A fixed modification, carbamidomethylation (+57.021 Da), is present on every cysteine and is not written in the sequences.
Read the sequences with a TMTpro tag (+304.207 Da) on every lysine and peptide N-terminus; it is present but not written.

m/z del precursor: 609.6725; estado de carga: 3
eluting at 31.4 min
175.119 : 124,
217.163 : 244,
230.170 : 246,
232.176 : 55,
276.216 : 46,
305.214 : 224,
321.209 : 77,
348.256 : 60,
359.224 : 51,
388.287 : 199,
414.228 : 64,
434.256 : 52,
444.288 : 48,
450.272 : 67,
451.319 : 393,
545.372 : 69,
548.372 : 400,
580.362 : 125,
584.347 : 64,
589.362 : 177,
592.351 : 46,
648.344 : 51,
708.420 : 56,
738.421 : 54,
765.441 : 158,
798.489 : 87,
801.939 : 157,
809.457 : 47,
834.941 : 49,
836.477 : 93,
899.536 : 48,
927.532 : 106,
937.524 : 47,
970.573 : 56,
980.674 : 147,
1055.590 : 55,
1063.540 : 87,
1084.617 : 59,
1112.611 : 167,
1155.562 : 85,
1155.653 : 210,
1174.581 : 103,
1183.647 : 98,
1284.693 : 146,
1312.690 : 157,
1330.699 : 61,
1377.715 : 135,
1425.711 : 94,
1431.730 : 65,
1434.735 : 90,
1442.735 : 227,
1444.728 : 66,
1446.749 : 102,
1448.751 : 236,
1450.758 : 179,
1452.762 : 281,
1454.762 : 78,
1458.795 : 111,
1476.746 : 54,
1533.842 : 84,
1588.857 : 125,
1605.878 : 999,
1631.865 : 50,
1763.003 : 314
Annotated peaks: 451.319 (y1), 305.214 (intact tag), 1112.611 (b10-CH4SO), 765.441 (y5), 1312.690 (b12-CH4SO), 580.362 (y2), 927.532 (b7-CH4SO), 1183.647 (b11-CH4SO), 836.477 (y6), 708.420 (y4), 1055.590 (b9-CH4SO), 648.344 (b3-NH3), 937.524 (y7)
Likeliest peptide: RM[Oxidation]GPGATAGGAEK (confidence 90%)
Mods: oxidation on M2
Monoisotopic mass: 1825.9966 Da
Error: -0.5 ppm
Neutral mass: 1825.996 Da

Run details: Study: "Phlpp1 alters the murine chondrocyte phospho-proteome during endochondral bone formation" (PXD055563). The sample was sourced from Mus musculus. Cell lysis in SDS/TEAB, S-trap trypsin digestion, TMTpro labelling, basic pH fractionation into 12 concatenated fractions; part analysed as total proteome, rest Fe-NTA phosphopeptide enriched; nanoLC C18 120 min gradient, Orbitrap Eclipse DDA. Experimental condition: material: chondrocytes; extract: total protein (unenriched); fraction: 02. The digestion used trypsin.